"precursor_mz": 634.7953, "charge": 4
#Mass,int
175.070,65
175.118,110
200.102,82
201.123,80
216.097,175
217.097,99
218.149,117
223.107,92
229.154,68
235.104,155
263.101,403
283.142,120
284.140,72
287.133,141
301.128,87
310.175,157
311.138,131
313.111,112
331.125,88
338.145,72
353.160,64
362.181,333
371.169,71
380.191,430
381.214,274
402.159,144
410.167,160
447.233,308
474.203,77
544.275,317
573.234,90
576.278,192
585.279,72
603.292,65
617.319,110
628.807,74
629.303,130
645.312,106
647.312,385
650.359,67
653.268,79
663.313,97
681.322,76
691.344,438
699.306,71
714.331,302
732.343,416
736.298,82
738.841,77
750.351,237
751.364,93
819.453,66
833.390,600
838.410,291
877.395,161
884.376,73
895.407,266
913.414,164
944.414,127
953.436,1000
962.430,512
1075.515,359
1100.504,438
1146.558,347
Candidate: EIHPWSYFDSQALEWAEHYK
Conf.: 0.99
Other contenders: none close
Elemental formula: C120H158N28O34
Theoretical neutral mass: 2535.1495 Da
Share of listed intensity explained: 60%
Bond coverage: 14 of 19
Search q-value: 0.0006
Source protein: Larval serum protein 2 (Lsp2, Q24388)
Organism: Drosophila melanogaster
Measured neutral mass: 2535.152 Da
Termini: one end was not made by the enzyme
Residues whose order the peaks leave open: E1-H3, P4-W5, S10-Q11, Y19-K20
Fragment annotation: 310.18 -> y2, 447.23 -> y3, 576.28 -> y4, 647.31 -> y5, 833.39 -> y6, 962.43 -> y7, 1075.52 -> y8, 1146.56 -> y9, 681.32 -> y11^2+, 738.84 -> y12^2+, 380.19 -> b3, 663.31 -> b5, 750.35 -> b6, 913.41 -> b7, 629.30 -> y5-H2O, 944.41 -> y7-H2O, 628.81 -> y10-H2O^2+, 362.18 -> b3-H2O, 645.31 -> b5-H2O, 732.34 -> b6-H2O, 895.41 -> b7-H2O, 200.10 -> int(QA), 216.10 -> int(SQ), 235.10 -> int(FD-CO), 263.10 -> int(FD), 283.14 -> int(YF-CO), 284.14 -> int(PW), 287.13 -> int(SQA), 301.13 -> int(HY), 311.14 -> int(YF), 313.11 -> int(DSQ-H2O), 331.13 -> int(DSQ), 338.15 -> int(AEH), 353.16 -> int(PWS-H2O), 371.17 -> int(PWS), 402.16 -> int(DSQA)

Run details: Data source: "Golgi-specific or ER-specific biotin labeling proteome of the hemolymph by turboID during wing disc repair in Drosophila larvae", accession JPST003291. organism=Drosophila melanogaster. Experimental condition: material: larval hemolymph; genotype: fat body Mgat2-V5-TurboID (Golgi-targeted); treatment: wing disc ablation. Protein digestion was performed with trypsin. Spectra from Q Exactive, fragmentation method HCD.